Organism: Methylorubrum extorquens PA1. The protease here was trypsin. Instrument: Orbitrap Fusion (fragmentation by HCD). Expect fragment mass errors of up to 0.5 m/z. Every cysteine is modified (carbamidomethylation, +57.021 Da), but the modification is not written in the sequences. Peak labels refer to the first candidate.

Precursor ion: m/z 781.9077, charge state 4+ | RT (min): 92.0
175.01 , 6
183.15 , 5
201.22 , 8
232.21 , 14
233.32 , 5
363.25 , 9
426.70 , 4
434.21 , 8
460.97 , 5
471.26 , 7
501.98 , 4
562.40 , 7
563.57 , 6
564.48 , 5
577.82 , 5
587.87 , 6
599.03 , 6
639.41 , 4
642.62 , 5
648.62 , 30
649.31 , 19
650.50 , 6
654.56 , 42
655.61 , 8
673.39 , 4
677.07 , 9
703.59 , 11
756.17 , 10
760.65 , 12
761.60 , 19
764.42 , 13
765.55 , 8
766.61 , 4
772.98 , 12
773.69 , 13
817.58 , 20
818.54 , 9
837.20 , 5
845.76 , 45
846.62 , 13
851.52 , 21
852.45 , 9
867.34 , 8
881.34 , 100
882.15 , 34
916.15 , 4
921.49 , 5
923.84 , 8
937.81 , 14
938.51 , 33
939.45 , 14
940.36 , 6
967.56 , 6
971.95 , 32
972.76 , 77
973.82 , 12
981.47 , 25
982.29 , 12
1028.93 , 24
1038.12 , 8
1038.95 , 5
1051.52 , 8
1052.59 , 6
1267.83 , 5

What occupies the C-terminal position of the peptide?
Arginine (R).

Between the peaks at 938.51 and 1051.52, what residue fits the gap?
The spacing comes out at 113.01. That corresponds to leucine or isoleucine (L/I), residue mass 113.08.

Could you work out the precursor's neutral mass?
Taking the proton mass 1.00728 off the m/z and then multiplying by 4 gives 3123.602 Da.

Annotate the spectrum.
232.21 → y2
363.25 → y3
434.21 → y4
562.40 → y5
649.31 → y6
764.42 → y7
851.52 → y8
938.51 → y9
1051.52 → y10
471.26 → b9^2+
577.82 → b11^2+
1267.83 → b12
760.65 → b14^2+
845.76 → b16^2+
881.34 → b17^2+
937.81 → b18^2+
981.47 → b19^2+
654.56 → b19^3+
650.50 → y6 iso1
765.55 → y7 iso1
852.45 → y8 iso1
939.45 → y9 iso1
1052.59 → y10 iso1

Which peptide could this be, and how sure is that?
VRAETIAAENVLHDLGAISILSSDSQAMGR
ID confidence: near certain, 99%
Competing matches: none close

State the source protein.
Urease subunit alpha (ureC, A0A2N9AVL5), residues 342 to 371.

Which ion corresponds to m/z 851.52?
m/z 851.52 corresponds to y8, i.e. the last 8 residues (SDSQAMGR), charge 1+.

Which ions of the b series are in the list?
b9, b11, b12, b14, b16, b17, b18 and b19.